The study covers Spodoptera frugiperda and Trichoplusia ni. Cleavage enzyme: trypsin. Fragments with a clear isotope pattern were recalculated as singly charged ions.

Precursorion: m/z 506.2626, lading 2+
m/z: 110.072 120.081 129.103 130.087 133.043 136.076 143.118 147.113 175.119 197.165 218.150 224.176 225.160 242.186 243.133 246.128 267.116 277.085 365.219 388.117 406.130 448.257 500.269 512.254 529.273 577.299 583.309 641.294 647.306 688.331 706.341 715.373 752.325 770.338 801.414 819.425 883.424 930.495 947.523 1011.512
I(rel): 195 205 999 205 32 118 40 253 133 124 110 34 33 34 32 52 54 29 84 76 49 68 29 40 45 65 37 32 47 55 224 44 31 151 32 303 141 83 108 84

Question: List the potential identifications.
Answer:
1. KLEEM(ox)FAK (99%)

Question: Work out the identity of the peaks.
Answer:
Imm-F	120.081
y1-H2O	129.103
y1-NH3	130.087
y1	147.113
y2	218.150
b2-H2O	224.176
b2-NH3	225.160
b2	242.186
y3	365.219
internal EEM(ox)-H2O	388.117
internal EEM(ox)	406.130
y4-CH4SO	448.257
b4	500.269
y4	512.254
y5-CH4SO	577.299
b5-CH4SO	583.309
y5	641.294
b5	647.306
y6-CH4SO	706.341
y6-H2O	752.325
y6	770.338
b7-CH4SO	801.414
y7-CH4SO	819.425
y7	883.424
p	1011.512

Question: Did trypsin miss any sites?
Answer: The chain stayed uncut after K1, which makes 1.